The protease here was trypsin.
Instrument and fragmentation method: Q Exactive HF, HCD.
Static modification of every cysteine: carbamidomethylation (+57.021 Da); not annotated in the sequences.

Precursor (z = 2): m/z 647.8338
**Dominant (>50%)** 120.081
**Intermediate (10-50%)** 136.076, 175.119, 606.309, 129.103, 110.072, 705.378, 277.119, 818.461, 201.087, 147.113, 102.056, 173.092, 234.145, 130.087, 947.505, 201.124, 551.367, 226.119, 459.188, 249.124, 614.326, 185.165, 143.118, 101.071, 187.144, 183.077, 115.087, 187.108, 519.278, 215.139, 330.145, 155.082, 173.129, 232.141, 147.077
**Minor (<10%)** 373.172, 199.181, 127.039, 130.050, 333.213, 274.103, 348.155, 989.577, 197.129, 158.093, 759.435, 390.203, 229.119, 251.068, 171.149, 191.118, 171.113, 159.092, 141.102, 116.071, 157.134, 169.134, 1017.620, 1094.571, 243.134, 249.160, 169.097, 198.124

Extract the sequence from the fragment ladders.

From precursor m/z 647.8338 and charge 2+, the neutral mass comes to 1293.653 Da.

With water plus a proton (19.018) as the starting point, the y ladder from the C-terminus reads:
y1 147.113: +128.095 = K
y2 234.145: +87.032 = S
y3 333.213: +99.068 = V
y? 519.278: +186.065 = maybe W, or A + D, or E + G; order not shown
y? 606.309: +87.031 = S
y? 705.378: +99.069 = V
y? 818.461: +113.083 = L/I
y? 947.505: +129.044 = E
y? 1094.571: +147.066 = F
Going from the last y ion to the whole peptide (MH+): 200.09 = maybe A + E; order not shown

b ladder as read from the N-terminus, with a proton (1.007) as the base:
b2 201.087: +200.080 = maybe A + E; order not shown
b3 348.155: +147.068 = F

Putting the steps together: [200.080]FELVS[186.065]VSK. This is not a full sequence. I and L are not distinguished.

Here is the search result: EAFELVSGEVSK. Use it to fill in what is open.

200.080 = EA (calculated 200.080)
186.065 = GE (calculated 186.064)
Whole peptide: calculated 1293.645 Da, measured 1293.653.

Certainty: confident
Ion assignments:
* 120.081 = imm. F
* 606.309 = y(6)
* 129.103 = y(1)-H2O
* 705.378 = y(7)
* 277.119 = int(FE)
* 818.461 = y(8)
* 201.087 = b(2)
* 147.113 = y(1)
* 102.056 = a(1)
* 173.092 = a(2)
* 234.145 = y(2)
* 130.087 = y(1)-NH3
* 947.505 = y(9)
* 201.124 = int(EV-CO)
* 459.188 = b(4)-H2O
* 249.124 = int(FE-CO)
* 183.077 = b(2)-H2O
* 187.108 = int(VS)
* 519.278 = y(5)
* 215.139 = int(EL-CO)
* 330.145 = b(3)-H2O
* 373.172 = int(VSGE)
* 333.213 = y(3)
* 274.103 = int(SGE)
* 348.155 = b(3)
* 390.203 = int(FEL)
* 229.119 = int(EV)
* 1094.571 = y(10)
* 243.134 = int(EL)
* 169.097 = int(VS-H2O)